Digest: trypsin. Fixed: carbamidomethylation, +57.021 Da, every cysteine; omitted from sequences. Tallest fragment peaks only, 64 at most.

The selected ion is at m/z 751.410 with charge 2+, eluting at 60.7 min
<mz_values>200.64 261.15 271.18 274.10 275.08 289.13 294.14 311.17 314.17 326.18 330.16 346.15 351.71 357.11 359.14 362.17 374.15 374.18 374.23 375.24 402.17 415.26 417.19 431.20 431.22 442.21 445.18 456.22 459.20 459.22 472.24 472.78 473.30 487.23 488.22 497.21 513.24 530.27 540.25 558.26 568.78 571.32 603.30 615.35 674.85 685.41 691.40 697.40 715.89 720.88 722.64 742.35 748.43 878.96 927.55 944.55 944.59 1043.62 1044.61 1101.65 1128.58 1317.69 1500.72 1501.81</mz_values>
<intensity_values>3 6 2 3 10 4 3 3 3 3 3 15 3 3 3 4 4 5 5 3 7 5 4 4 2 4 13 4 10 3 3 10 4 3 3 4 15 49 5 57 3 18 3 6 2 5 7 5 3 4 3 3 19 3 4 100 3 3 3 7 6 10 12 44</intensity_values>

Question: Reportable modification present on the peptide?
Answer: None to report.

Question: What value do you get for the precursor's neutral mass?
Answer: In daltons, 1500.805, from (m/z − 1.00728) × 2.

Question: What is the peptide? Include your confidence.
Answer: ALGCGVPVGAFVLNK, probability 99%

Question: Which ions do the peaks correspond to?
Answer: y2 (261.15); y4 (473.30); y6 (691.40); y7 (748.43); y9 (944.55); y9^2 (472.78); y10 (1043.62); y13 (1317.69); y14^2 (715.89); b4 (402.17); b5 (459.20); b6 (558.26); b12 (1128.58); y9-NH3 (927.55); b6-H2O (540.25); a5 (431.20); a6 (530.27); precursor (1501.81); int PVGAFV (571.32)

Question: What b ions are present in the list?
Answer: b4, b5, b6 and b12.